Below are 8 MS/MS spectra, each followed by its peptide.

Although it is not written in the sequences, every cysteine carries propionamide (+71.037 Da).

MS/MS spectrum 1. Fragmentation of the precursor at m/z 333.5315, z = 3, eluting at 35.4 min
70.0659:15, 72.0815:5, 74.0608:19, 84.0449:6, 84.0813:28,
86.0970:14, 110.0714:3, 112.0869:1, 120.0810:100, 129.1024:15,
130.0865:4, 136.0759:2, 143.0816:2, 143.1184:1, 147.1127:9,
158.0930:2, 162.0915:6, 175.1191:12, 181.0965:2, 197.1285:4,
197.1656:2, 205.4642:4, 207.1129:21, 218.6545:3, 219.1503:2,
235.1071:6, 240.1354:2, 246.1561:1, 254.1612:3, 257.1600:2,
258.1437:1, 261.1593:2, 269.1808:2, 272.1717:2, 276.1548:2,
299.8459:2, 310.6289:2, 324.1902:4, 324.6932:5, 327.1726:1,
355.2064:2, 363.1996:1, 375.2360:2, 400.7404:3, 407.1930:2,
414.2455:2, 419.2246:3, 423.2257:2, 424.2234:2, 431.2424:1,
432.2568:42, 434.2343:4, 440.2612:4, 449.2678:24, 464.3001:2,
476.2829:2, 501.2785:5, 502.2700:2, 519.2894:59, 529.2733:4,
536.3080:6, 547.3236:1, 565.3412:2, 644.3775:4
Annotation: 175.1191: y1; 246.1561: y2; 434.2343: y4; 547.3236: y5; 644.3775: y6; 400.7404: y7(2+); 449.2678: y8(2+); 299.8459: y8(3+); 355.2064: b3; 565.3412: b5; 158.0930: y1-NH3; 440.2612: y8-H2O(2+); 181.0965: b2-H2O; 324.6932: b6-H2O(2+); 74.0608: a1; 464.3001: internal PRPL; 70.0659: Imm-P; 86.0970: Imm-L/I; 112.0869: Imm-R-NH3
Proposed sequence: TPRPLTSAR (very high)
Calculated mass: 997.5669 Da
Bond coverage: 7 of 8
Neutral mass: 997.573 Da
Residues whose order the peaks leave open: T6-S7

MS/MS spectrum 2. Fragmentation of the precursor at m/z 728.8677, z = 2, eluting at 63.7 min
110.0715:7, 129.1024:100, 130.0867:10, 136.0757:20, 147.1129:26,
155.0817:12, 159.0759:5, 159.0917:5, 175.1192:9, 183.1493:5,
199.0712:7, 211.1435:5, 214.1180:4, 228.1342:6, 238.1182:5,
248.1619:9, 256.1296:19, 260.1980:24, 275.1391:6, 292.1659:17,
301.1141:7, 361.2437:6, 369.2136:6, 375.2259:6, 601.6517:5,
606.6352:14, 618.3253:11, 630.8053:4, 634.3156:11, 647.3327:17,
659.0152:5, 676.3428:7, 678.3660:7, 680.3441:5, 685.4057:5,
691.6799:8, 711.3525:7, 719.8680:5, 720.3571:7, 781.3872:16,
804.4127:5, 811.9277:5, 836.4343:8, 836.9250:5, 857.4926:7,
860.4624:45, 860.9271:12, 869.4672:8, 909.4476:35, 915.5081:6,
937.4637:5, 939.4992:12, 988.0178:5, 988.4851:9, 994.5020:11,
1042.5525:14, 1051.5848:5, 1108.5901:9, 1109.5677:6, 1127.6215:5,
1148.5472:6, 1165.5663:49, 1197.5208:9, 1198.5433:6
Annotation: 147.1129: y1; 260.1980: y2; 375.2259: y3; 618.3253: y5; 781.3872: y6; 994.5020: y9; 1165.5663: y11; 647.3327: y12(2+); 292.1659: b2; 676.3428: b7; 129.1024: y1-H2O; 130.0867: y1-NH3; 1148.5472: y11-NH3; 275.1391: b2-NH3; 719.8680: parent-H2O(2+); 720.3571: parent-NH3(2+); 214.1180: internal GGV; 136.0757: Imm-Y; 159.0917: Imm-W
Proposed sequence: YKGNGGVYGWDLK (very high)
Calculated mass: 1455.7147 Da
Bond coverage: 8 of 12
Neutral mass: 1455.721 Da
Residues whose order the peaks leave open: G3-N4, G5-V7, G9-W10

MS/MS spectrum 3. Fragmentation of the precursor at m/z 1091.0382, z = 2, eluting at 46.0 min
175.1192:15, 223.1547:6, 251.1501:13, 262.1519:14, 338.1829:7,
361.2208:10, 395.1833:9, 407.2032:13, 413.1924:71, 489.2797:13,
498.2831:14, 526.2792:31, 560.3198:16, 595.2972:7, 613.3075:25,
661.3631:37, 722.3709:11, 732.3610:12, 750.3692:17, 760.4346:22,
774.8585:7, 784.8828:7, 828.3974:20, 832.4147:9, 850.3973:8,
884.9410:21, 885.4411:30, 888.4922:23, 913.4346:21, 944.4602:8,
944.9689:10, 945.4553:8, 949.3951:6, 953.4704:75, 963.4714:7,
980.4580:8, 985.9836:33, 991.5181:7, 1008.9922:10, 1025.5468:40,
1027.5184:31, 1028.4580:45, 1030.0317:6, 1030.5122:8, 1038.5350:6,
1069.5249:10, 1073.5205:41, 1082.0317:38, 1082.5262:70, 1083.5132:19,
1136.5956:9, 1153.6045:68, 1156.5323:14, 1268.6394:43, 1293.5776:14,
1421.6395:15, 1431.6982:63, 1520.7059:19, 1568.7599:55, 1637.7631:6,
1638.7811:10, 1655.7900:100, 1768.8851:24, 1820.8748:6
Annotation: 175.1192: y1; 262.1519: y2; 361.2208: y3; 489.2797: y4; 560.3198: y5; 661.3631: y6; 760.4346: y7; 888.4922: y8; 1025.5468: y9; 1153.6045: y10; 1268.6394: y11; 1431.6982: y12; 1568.7599: y13; 784.8828: y13(2+); 1655.7900: y14; 828.3974: y14(2+); 1768.8851: y15; 884.9410: y15(2+); 953.4704: y16(2+); 413.1924: b3; 526.2792: b4; 613.3075: b5; 750.3692: b6; 913.4346: b7; 1028.4580: b8; 1156.5323: b9; 1293.5776: b10; 1421.6395: b11; 1520.7059: b12; 1136.5956: y10-NH3; 1637.7631: y14-H2O; 1638.7811: y14-NH3; 944.4602: y16-H2O(2+); 944.9689: y16-NH3(2+); 1008.9922: y17-NH3(2+); 395.1833: b3-H2O; 595.2972: b5-H2O; 732.3610: b6-H2O; 498.2831: a4; 722.3709: a6; 885.4411: a7; 1082.0317: parent-H2O(2+); 1082.5262: parent-NH3(2+); 223.1547: internal HL-CO; 251.1501: internal HL; 338.1829: internal HLS
Proposed sequence: FQHLSHYDQHQVTAQVSR (very high)
Calculated mass: 2180.0511 Da
Bond coverage: 16 of 17
Neutral mass: 2180.062 Da
Residues whose order the peaks leave open: F1-Q2

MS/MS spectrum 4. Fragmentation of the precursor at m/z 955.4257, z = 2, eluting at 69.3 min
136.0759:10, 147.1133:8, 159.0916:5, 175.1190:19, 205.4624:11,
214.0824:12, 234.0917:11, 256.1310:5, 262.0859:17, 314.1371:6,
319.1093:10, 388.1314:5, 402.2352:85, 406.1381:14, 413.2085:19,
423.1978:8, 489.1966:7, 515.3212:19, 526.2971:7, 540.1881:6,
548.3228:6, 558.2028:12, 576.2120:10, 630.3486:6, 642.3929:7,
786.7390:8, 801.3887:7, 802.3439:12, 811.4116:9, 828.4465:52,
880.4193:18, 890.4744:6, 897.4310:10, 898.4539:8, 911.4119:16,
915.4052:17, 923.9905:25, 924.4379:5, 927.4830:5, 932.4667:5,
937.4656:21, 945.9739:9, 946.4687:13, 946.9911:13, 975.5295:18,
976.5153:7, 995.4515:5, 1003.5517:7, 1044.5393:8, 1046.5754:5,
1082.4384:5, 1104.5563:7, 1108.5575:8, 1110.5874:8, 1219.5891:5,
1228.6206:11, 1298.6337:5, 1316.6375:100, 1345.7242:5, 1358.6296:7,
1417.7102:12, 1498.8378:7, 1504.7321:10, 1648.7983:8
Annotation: 147.1133: y1; 402.2352: y4; 515.3212: y5; 630.3486: y6; 828.4465: y8; 975.5295: y9; 1104.5563: y10; 1219.5891: y11; 1316.6375: y12; 1417.7102: y13; 1504.7321: y14; 1648.7983: y16; 262.0859: b2; 319.1093: b3; 406.1381: b4; 811.4116: y8-NH3; 1298.6337: y12-H2O; 388.1314: b4-H2O; 576.2120: b6-H2O; 234.0917: a2; 256.1310: internal PGT; 314.1371: internal TPD; 489.1966: internal PDEF
Proposed sequence: SCGSSTPDEFPTDIPGTK (very high)
Calculated mass: 1908.8411 Da
Bond coverage: 13 of 17
Neutral mass: 1908.837 Da
Residues whose order the peaks leave open: S1-C2, P11-T12, P15-T17

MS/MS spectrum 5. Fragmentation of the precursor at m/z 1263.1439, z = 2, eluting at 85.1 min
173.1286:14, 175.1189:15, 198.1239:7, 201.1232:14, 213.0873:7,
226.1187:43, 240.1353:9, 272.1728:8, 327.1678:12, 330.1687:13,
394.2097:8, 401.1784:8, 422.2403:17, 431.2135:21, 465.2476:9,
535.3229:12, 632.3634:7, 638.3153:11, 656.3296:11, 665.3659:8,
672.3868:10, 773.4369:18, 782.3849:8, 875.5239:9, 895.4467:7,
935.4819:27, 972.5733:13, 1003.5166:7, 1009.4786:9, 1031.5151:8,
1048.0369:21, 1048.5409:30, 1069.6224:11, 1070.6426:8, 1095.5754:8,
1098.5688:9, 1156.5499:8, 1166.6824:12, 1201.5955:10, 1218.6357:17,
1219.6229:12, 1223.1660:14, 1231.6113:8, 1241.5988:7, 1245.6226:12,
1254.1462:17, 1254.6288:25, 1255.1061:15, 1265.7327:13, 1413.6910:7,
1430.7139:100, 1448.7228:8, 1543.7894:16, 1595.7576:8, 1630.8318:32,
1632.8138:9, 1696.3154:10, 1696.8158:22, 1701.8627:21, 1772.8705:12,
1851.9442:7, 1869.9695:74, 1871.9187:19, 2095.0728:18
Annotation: 422.2403: y3; 535.3229: y4; 672.3868: y5; 773.4369: y6; 1218.6357: y10; 1430.7139: y12; 1543.7894: y13; 1630.8318: y14; 1701.8627: y15; 1772.8705: y16; 1869.9695: y17; 935.4819: y17(2+); 2095.0728: y19; 1048.0369: y19(2+); 1098.5688: y20(2+); 1219.6229: y22(2+); 201.1232: b2; 330.1687: b3; 431.2135: b4; 656.3296: b6; 895.4467: b9; 1095.5754: b11; 1201.5955: y10-NH3; 1413.6910: y12-NH3; 1851.9442: y17-H2O; 638.3153: b6-H2O; 173.1286: a2; 1254.1462: parent-H2O(2+); 1254.6288: parent-NH3(2+); 198.1239: internal PQ-CO; 213.0873: internal PD; 226.1187: internal PQ; 240.1353: internal PAA; 327.1678: internal TPQ; 394.2097: internal PQPA; 465.2476: internal PQPAA; 1048.5409: y19(2+) 13C
Proposed sequence: SLETPQPAASLPDNTMVTHLFQK (very high)
Calculated mass: 2524.2632 Da
Bond coverage: 15 of 22
Neutral mass: 2524.273 Da
Residues whose order the peaks leave open: P5-Q6, P12-D13, N14-V17, F21-K23

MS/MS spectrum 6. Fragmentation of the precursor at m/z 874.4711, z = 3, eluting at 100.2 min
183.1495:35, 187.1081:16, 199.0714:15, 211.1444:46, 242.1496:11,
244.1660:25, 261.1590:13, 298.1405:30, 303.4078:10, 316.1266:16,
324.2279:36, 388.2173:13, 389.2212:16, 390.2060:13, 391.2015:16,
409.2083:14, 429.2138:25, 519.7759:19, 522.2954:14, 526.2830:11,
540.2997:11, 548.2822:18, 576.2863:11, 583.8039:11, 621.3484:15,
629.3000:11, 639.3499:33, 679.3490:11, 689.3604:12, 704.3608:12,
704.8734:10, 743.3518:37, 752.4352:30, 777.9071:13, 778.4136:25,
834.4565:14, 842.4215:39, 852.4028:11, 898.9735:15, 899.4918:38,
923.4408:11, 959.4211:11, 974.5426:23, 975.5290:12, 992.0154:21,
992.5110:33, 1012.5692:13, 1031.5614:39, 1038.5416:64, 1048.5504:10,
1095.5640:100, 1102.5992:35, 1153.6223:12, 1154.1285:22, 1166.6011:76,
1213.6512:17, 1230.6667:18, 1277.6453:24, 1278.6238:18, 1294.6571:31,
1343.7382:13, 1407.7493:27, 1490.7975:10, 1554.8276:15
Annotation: 244.1660: y2; 391.2015: y3; 743.3518: y6; 842.4215: y7; 1038.5416: y9; 519.7759: y9(2+); 1095.5640: y10; 548.2822: y10(2+); 1166.6011: y11; 583.8039: y11(2+); 1294.6571: y12; 1407.7493: y13; 1554.8276: y14; 777.9071: y14(2+); 834.4565: y15(2+); 898.9735: y16(2+); 992.0154: y17(2+); 1048.5504: y18(2+); 1153.6223: y20(2+); 187.1081: b2; 526.2830: b5; 679.3490: y6-CH4SO; 974.5426: y9-CH4SO; 1031.5614: y10-CH4SO; 1102.5992: y11-CH4SO; 1230.6667: y12-CH4SO; 1277.6453: y12-NH3; 1343.7382: y13-CH4SO; 298.1405: b3-H2O; 183.1495: internal PL-CO; 211.1444: internal PL; 242.1496: internal LQ; 261.1590: internal LF; 324.2279: internal PLL; 389.2212: internal FLQ; 390.2060: internal ELF; 429.2138: internal LWE; 576.2863: internal WELF; 639.3499: internal PLLWE; 752.4352: internal PLLWEL; 992.5110: y17(2+) 13C; 1154.1285: y20(2+) 13C
Proposed sequence: VSEPLLWELFLQAGPVVNTHM(ox)PK (very high)
Calculated mass: 2620.3723 Da
Bond coverage: 16 of 22
Neutral mass: 2620.391 Da
Residues whose order the peaks leave open: V1-S2, P4-L5, P15-V16, N18-H20, P22-K23

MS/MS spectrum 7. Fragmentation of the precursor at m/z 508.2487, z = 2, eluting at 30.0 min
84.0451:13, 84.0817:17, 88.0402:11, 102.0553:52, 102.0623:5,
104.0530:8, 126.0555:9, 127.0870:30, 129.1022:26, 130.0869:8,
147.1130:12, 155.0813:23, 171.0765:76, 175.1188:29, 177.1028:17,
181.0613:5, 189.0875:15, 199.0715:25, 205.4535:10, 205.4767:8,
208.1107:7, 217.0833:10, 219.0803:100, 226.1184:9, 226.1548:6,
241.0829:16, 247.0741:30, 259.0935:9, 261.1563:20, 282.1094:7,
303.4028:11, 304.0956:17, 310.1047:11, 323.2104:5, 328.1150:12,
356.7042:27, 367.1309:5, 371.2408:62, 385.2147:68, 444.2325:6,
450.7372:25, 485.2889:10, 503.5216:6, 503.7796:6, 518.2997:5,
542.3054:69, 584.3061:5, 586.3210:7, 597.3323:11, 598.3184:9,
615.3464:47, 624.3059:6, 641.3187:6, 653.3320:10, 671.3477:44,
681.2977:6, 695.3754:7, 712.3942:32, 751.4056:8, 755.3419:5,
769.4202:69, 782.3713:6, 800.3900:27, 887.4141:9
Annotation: 147.1130: y1; 261.1563: y2; 518.2997: y4; 615.3464: y5; 712.3942: y6; 356.7042: y6(2+); 769.4202: y7; 385.2147: y7(2+); 450.7372: y8(2+); 247.0741: b2; 304.0956: b3; 755.3419: b7; 129.1022: y1-H2O; 130.0869: y1-NH3; 597.3323: y5-H2O; 598.3184: y5-NH3; 695.3754: y6-NH3; 751.4056: y7-H2O; 88.0402: a1; 219.0803: a2; 127.0870: internal GP-CO; 155.0813: internal GP; 226.1548: internal PK; 323.2104: internal PPK; 84.0451: Imm-E-H2O; 84.0817: Imm-K-NH3; 102.0553: Imm-E; 104.0530: Imm-M
Proposed sequence: DMGPPKENK (very high)
Calculated mass: 1014.4804 Da
Bond coverage: 7 of 8
Neutral mass: 1014.483 Da
Residues whose order the peaks leave open: K6-E7

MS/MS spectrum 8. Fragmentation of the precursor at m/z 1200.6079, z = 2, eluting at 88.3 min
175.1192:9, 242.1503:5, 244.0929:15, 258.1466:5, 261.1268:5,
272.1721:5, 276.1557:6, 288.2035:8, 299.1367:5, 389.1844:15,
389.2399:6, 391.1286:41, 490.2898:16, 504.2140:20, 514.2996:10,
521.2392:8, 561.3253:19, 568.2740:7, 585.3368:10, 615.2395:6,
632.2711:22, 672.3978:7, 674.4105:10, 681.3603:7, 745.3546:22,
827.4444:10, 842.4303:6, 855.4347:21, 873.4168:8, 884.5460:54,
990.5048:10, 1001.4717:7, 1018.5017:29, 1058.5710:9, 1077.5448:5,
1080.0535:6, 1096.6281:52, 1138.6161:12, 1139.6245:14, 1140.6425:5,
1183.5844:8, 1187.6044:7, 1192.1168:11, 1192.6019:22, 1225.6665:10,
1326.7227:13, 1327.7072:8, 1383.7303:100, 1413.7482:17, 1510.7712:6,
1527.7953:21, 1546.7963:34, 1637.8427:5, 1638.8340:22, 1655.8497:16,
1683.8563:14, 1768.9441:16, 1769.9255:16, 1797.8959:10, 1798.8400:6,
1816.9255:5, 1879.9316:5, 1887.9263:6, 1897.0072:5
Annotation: 276.1557: y2; 389.2399: y3; 490.2898: y4; 561.3253: y5; 674.4105: y6; 884.5460: y8; 1096.6281: y10; 1225.6665: y11; 1326.7227: y12; 1413.7482: y13; 1527.7953: y14; 1655.8497: y15; 1768.9441: y16; 1897.0072: y17; 244.0929: b2; 391.1286: b3; 504.2140: b4; 632.2711: b5; 745.3546: b6; 873.4168: b7; 258.1466: y2-H2O; 1510.7712: y14-NH3; 1637.8427: y15-H2O; 1638.8340: y15-NH3; 568.2740: b5-CH4SO; 615.2395: b5-NH3; 681.3603: b6-CH4SO; 242.1503: internal LQ; 261.1268: internal M(ox)L; 389.1844: internal QM(ox)L
Proposed sequence: DQM(ox)LQIQNSTEPDPLLATLEK (very high)
Calculated mass: 2399.1890 Da
Bond coverage: 16 of 20
Neutral mass: 2399.201 Da
Residues whose order the peaks leave open: D1-Q2, P12-D13, P14-L15, E20-K21

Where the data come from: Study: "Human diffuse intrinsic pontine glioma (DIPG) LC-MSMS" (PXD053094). Sample from Homo sapiens. The study examines how H3.3K27M oncohistones drive CREB5/ID1 expression to sustain stem-like states in diffuse intrinsic pontine glioma cells, and how CREB5 cooperates with BRG1. Flag-tag immunoprecipitation coupled with mass spectrometry was used to identify interaction partners of a Flag-tagged bait, compared with an empty-vector control. Whole-cell lysates of DIPG cells immunoprecipitated with anti-Flag affinity gel, eluates run on SDS-PAGE, Coomassie-stained bands excised, in-gel digested and analysed by LC-MS/MS on a Q Exactive HF; database search against human UniProt at 1% FDR. Sample conditions: material: anti-Flag immunoprecipitate from whole-cell lysate; extract: Flag affinity pull-down, SDS-PAGE gel bands. Proteins were digested with trypsin. Setup: Q Exactive HF, HCD.